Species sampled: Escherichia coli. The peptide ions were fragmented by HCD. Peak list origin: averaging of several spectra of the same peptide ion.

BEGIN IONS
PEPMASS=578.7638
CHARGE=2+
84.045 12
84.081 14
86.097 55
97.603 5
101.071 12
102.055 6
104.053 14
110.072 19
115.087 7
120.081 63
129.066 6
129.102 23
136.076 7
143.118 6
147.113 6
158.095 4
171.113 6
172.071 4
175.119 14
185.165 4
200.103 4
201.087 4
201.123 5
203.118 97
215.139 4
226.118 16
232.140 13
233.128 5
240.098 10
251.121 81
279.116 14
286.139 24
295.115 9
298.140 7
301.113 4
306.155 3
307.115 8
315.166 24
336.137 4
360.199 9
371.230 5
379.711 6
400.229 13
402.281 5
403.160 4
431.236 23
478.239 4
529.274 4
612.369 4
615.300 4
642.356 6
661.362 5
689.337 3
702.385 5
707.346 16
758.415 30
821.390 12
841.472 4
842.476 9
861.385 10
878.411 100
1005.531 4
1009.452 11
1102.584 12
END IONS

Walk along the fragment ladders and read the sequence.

Precursor m/z = 578.7638, charge = 2+, neutral mass = 1155.513 Da.

y series, read from the C-terminus, beginning at water plus a proton (19.018):
y1 175.119: +156.101 = R
y2 232.140: +57.021 = G
y3 360.199: +128.059 = Q
y4 431.236: +71.037 = A
y6 707.346: +276.110 = a gap (could be E + F, in either order)
y7 821.390: +114.044 = N
y8 878.411: +57.021 = G
y9 1009.452: +131.041 = M
Spacing between the final y ion and MH+: 147.07 = F

b ions read from the N-terminal end; the starting point is a proton (1.007):
b2 279.116: +278.109 = a gap (could be D + Y, or F + M, in either order)
b3 336.137: +57.021 = G

Result: FMGN[276.110]AQGR, incomplete where a mass is shown.

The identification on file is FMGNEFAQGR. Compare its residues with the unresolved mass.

EF weighs 276.111, for the gap of 276.110.
The whole peptide comes to 1155.513 Da, against 1155.513 measured.

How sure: confident
Interpreted peaks: E-H2O immonium at 84.045; Q immonium at 101.071; E immonium at 102.055; M immonium at 104.053; F immonium at 120.081; y1-NH3 at 158.095; internal GN at 172.071; y1 at 175.119; internal AQ at 200.103; y2 at 232.140; a2 at 251.121; b2 at 279.116; internal GNE at 301.113; b3 at 336.137; y3 at 360.199; y4 at 431.236; y6-H2O at 689.337; y6 at 707.346; y7 at 821.390; y8-NH3 at 861.385; y8 at 878.411; y9 at 1009.452